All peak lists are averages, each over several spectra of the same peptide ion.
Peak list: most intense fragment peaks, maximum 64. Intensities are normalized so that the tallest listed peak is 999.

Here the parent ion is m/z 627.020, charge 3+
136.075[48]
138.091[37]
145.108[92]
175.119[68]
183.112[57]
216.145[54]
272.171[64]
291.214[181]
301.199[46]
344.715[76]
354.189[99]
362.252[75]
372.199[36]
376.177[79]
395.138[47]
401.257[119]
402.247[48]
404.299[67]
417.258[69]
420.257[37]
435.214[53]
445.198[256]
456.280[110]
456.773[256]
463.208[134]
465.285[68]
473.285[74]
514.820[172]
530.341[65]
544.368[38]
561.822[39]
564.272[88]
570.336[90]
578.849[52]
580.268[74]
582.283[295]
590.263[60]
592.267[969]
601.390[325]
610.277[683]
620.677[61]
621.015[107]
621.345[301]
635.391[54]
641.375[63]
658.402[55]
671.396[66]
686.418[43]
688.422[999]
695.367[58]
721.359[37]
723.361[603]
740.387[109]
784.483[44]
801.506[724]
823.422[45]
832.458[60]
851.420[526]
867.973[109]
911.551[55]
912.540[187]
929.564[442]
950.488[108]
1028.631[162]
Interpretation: [iTRAQ4plex]-AC[Carbamidomethyl]SFLQVQLSGK[iTRAQ4plex]PR 99%
Chemical formula: C77[13C]6H139N23[15N]2O22S
Calculated mass: 1878.0389 Da
Share of listed intensity explained: 85%
Bonds covered: 13 of 13
Order not shown by the fragments: none
Ion assignments:
ion	m/z
whole tag	145.11
y1	175.12
b1	216.15
y2	272.17
y4++	301.20
y5++	344.72
b2	376.18
internal C[Carbamidomethyl]SF	395.14
y6++	401.26
internal SGK[iTRAQ4plex]	417.26
a3	435.21
b3-H2O	445.20
y7-H2O++	456.28
y7-NH3++	456.77
b3	463.21
y7++	465.29
y8++	514.82
internal LSGK[iTRAQ4plex]	530.34
y3	544.37
y9-NH3++	570.34
y9++	578.85
a4	582.28
b4-H2O	592.27
y4	601.39
b4	610.28
parent-H2O+++	621.02
parent-NH3+++	621.35
y10++	635.39
y5-NH3	671.40
y5	688.42
a5	695.37
b5	723.36
y6-NH3	784.48
y6	801.51
a6	823.42
y13++	832.46
b6	851.42
y7-H2O	911.55
y7-NH3	912.54
y7	929.56
b7	950.49
y8	1028.63

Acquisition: Organism of origin: Plasmodium falciparum. Peptide fragmentation: HCD.